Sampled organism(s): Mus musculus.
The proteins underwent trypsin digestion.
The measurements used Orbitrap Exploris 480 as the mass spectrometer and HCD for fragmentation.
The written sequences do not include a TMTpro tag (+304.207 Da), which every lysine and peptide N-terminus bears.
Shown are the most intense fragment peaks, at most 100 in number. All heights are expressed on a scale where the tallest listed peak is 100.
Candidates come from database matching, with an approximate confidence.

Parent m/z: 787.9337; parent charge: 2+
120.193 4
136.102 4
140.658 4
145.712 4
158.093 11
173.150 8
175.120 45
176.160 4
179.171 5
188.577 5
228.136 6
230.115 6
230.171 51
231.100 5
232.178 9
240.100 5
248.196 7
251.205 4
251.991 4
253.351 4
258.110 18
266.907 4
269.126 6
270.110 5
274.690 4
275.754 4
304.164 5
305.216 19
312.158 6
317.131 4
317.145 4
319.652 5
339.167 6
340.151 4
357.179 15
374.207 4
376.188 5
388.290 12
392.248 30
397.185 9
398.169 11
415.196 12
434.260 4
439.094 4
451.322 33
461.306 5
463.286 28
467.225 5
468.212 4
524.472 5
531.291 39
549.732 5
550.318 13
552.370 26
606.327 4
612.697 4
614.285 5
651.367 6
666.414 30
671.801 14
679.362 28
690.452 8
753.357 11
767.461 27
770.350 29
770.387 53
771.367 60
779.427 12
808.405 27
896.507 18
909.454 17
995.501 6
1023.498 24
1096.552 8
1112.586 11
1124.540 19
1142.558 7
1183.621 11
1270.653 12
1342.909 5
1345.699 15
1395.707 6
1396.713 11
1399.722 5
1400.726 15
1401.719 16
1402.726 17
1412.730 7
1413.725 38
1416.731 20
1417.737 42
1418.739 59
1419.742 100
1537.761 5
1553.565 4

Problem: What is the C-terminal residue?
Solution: Lysine, i.e. K.

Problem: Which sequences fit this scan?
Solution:
1) SASEETNTK (0.99)

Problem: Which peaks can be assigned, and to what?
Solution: intact tag (305.216), internal-TNT (317.145), b(1) (392.248), y(1) (451.322), b(2) (463.286), b(3) (550.318), y(2) (552.370), a(4) (651.367), y(3) (666.414), b(4) (679.362), y(4) (767.461), precursor-NH3++ (779.427), b(5) (808.405), y(5) (896.507), b(6) (909.454), a(7) (995.501), b(7) (1023.498), a(8) (1096.552), y(7) (1112.586), b(8) (1124.540), y(8) (1183.621)

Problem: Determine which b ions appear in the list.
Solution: b1, b2, b3, b4, b5, b6, b7 and b8.

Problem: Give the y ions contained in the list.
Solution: y1, y2, y3, y4, y5, y7 and y8.